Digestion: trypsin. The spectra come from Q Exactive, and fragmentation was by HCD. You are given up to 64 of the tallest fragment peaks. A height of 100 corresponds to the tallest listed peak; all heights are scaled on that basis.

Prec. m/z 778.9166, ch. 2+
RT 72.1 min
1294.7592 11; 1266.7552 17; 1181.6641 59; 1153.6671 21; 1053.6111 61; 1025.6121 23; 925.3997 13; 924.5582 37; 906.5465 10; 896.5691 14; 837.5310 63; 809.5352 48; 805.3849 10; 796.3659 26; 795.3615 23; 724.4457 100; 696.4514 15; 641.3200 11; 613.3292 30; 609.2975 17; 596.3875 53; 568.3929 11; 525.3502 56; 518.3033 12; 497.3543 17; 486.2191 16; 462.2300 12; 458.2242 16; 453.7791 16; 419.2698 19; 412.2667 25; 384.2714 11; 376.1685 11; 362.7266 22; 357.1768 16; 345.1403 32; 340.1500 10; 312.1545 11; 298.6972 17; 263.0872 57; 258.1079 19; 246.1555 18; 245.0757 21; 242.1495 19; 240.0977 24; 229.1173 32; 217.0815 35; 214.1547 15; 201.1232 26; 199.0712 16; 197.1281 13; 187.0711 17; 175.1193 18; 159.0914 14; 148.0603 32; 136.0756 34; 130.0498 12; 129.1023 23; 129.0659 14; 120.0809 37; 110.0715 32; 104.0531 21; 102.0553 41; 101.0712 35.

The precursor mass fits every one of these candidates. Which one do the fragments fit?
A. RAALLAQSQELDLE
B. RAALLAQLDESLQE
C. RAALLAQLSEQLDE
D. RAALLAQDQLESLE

C. Matching the b and y ions to the spectrum gives 8 for A, 8 for B, 13 for C and 6 for D.

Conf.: confident, 99%
Peak annotations: y1 +E = 148.0603 | y2 +D = 263.0872 | y3 +L = 376.1685 | b4 = 412.2667 | b5 +L = 525.3502 | b6 +A = 596.3875 | b7 +Q = 724.4457 | b7^2 = 362.7266 | b8 +L = 837.5310 | b8^2 = 419.2698 | b9 +S = 924.5582 | b10 +E = 1053.6111 | b11 +Q = 1181.6641 | y1-H2O = 130.0498 | y2-H2O = 245.0757 | y4-H2O = 486.2191 | b9-H2O = 906.5465 | b9-H2O^2 = 453.7791 | b10-H2O^2 = 518.3033 | a4 = 384.2714 | a5 = 497.3543 | a6 = 568.3929 | a7 = 696.4514 | a8 = 809.5352 | a9 = 896.5691 | a10 = 1025.6121 | a11 = 1153.6671 | internal SE-H2O = 199.0712 | internal LS = 201.1232 | internal QL-CO = 214.1547 | internal SE = 217.0815 | internal LD = 229.1173 | internal EQ-H2O = 240.0977 | internal QL = 242.1495 | internal EQ = 258.1079 | internal SEQ = 345.1403 | internal QLD = 357.1768 | internal QLSE = 458.2242 | Q immonium = 101.0712 | E immonium = 102.0553